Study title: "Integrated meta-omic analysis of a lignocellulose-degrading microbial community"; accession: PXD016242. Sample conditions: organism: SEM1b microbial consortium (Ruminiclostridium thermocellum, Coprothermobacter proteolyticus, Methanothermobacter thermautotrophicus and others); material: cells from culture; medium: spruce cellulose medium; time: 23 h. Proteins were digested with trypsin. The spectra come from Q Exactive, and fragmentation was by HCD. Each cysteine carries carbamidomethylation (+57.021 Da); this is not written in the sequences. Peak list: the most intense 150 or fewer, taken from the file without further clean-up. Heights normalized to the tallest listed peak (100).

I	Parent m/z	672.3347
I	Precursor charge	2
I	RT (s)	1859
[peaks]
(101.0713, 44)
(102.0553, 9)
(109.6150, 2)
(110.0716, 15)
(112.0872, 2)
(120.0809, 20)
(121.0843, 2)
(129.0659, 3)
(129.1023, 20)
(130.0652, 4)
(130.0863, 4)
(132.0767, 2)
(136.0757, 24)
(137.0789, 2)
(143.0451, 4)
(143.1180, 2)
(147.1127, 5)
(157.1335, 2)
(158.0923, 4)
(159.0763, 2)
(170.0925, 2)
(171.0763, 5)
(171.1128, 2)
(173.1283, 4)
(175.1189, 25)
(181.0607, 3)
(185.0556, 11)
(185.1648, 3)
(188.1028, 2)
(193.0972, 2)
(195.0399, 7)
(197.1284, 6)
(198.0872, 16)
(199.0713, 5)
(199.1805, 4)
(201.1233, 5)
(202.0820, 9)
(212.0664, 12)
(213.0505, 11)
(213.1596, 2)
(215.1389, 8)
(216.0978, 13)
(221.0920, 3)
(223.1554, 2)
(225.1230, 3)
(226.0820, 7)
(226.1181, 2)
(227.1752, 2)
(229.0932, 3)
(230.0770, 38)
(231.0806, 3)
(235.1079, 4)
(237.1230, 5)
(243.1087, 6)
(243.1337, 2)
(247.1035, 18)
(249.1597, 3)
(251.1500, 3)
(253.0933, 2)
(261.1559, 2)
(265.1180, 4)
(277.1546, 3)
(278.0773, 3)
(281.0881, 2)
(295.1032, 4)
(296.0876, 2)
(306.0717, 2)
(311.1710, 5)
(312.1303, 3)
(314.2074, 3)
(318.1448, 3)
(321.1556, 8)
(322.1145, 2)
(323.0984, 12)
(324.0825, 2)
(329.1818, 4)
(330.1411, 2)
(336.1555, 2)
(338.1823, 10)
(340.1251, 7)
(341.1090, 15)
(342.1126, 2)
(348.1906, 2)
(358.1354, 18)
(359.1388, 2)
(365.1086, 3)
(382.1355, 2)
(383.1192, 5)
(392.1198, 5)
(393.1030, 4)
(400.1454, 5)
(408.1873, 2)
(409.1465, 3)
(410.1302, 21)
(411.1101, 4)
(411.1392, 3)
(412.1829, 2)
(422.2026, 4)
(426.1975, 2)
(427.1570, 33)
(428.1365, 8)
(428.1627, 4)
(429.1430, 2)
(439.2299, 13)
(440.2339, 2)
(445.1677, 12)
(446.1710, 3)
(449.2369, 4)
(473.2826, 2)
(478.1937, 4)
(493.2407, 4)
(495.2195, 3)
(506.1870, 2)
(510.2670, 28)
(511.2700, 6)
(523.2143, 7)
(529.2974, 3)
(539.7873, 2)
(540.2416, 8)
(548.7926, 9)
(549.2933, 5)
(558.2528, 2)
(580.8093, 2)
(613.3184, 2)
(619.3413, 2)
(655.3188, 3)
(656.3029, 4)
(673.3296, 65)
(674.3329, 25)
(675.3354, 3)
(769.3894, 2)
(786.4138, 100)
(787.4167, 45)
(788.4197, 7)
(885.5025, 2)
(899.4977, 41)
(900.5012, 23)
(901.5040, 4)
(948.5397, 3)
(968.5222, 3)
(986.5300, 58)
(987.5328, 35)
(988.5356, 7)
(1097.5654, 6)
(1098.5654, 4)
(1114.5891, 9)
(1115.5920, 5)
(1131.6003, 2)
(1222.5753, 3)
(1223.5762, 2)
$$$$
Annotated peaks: {"101.0713": "imm. Q", "112.0872": "imm. R-NH3", "136.0757": "imm. Y", "137.0789": "imm. Y isotope", "158.0923": "y1-NH3", "173.1283": "SI-CO internal", "175.1189": "y1", "188.1028": "QS-CO internal", "198.0872": "QS-H2O internal", "199.1805": "II-CO internal", "201.1233": "SI internal", "202.0820": "a2", "212.0664": "b2-H2O", "213.0505": "b2-NH3", "216.0978": "QS internal", "227.1752": "II internal", "230.0770": "b2", "231.0806": "b2 isotope", "235.1079": "YA internal", "237.1230": "TY-CO internal", "243.1087": "NQ internal", "249.1597": "IY-CO internal", "265.1180": "TY internal", "277.1546": "IY internal", "311.1710": "QSI-H2O internal", "314.2074": "SII internal", "318.1448": "YAT-H2O internal", "321.1556": "y2-NH3", "329.1818": "QSI internal", "330.1411": "a3", "336.1555": "YAT internal", "338.1823": "y2", "340.1251": "b3-H2O", "341.1090": "b3-NH3", "342.1126": "b3-NH3 isotope", "348.1906": "IYA internal", "358.1354": "b3", "359.1388": "b3 isotope", "422.2026": "y3-NH3", "427.1570": "b4-H2O", "428.1365": "b4-NH3", "428.1627": "b4-H2O isotope", "429.1430": "b4-NH3 isotope", "439.2299": "y3", "440.2339": "y3 isotope", "445.1677": "b4", "446.1710": "b4 isotope", "449.2369": "IYAT internal", "493.2407": "y4-NH3", "510.2670": "y4", "511.2700": "y4 isotope", "540.2416": "b5-H2O", "548.7926": "y9-H2O++", "549.2933": "y9-H2O++ isotope", "558.2528": "b5", "655.3188": "y5-H2O", "656.3029": "y5-NH3", "769.3894": "y6-NH3", "786.4138": "y6", "787.4167": "y6 isotope", "788.4197": "y6 2nd isotope", "899.4977": "y7", "900.5012": "y7 isotope", "901.5040": "y7 2nd isotope", "968.5222": "y8-H2O", "986.5300": "y8", "987.5328": "y8 isotope", "988.5356": "y8 2nd isotope", "1097.5654": "y9-NH3", "1098.5654": "y9-NH3 isotope", "1114.5891": "y9", "1115.5920": "y9 isotope"}
Candidates:
1) DNQSIIYATYR - 0.99
Theoretical neutral mass: 1342.6517 Da
Explained intensity: 66%
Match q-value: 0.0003
Observed mass: 1342.655 Da